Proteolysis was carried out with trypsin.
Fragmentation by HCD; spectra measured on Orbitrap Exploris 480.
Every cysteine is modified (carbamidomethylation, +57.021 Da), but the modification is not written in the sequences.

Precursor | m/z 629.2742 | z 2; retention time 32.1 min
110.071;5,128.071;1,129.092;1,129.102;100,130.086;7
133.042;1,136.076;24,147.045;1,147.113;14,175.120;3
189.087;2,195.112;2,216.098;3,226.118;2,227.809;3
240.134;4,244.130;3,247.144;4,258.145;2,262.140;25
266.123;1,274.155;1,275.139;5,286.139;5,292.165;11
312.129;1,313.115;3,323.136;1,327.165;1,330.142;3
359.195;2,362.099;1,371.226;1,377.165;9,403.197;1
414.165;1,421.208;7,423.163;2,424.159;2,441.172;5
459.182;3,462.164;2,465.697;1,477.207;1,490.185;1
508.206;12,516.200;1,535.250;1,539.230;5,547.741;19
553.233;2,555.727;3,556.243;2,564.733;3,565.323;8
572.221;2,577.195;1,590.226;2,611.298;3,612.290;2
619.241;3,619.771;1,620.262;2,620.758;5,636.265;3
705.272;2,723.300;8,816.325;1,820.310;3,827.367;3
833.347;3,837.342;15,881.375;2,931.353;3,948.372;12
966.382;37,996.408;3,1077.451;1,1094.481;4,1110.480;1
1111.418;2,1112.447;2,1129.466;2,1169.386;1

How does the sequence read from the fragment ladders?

The precursor is at m/z 629.2742, its charge is 2+, and its neutral mass is 1256.534 Da.

We read the y series from the C-terminus, starting from water plus a proton (19.018):
y1 147.113: +128.095 = K
y2 262.140: +115.027 = D
y3 377.165: +115.025 = D
y4 508.206: +131.041 = M
y5 636.265: +128.059 = Q
y6 723.300: +87.035 = S
y7 837.342: +114.042 = N
y8 966.382: +129.040 = E
y9 1094.481: +128.099 = K
Last y ion to whole peptide (MH+): 163.06 = Y

The b ladder begins at 1.007 (a proton) and is read from the N-terminus:
b2 292.165: +291.158 = maybe K + Y; order not shown
b3 421.208: +129.043 = E
b4 535.250: +114.042 = N
b? 881.375: +346.125 = maybe C(+57.02) + W; order not shown
b? 996.408: +115.033 = D
From the final b ion to the full peptide (MH+, water subtracted): 243.12 = maybe D + K, or R + S; order not shown

The peptide matched here is YKENSQMDDK; its mass is calculated as 1256.534 Da.

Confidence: 99%
Ions assigned:
129.102: y1-H2O
130.086: y1-NH3
136.076: immonium Y
147.113: y1
216.098: int SQ
240.134: int KE-H2O
244.130: y2-H2O
258.145: int KE
262.140: y2
274.155: b2-H2O
275.139: b2-NH3
292.165: b2
312.129: int NSQ-H2O
330.142: int NSQ
362.099: int MDD
377.165: y3
403.197: b3-H2O
421.208: b3
459.182: int ENSQ
462.164: int SQMD
508.206: y4
535.250: b4
539.230: y9-NH3²⁺
547.741: y9²⁺
619.241: y5-NH3
620.262: precursor-H2O²⁺
620.758: precursor-NH3²⁺
636.265: y5
723.300: y6
820.310: y7-NH3
837.342: y7
881.375: b7
948.372: y8-H2O
966.382: y8
996.408: b8
1077.451: y9-NH3
1094.481: y9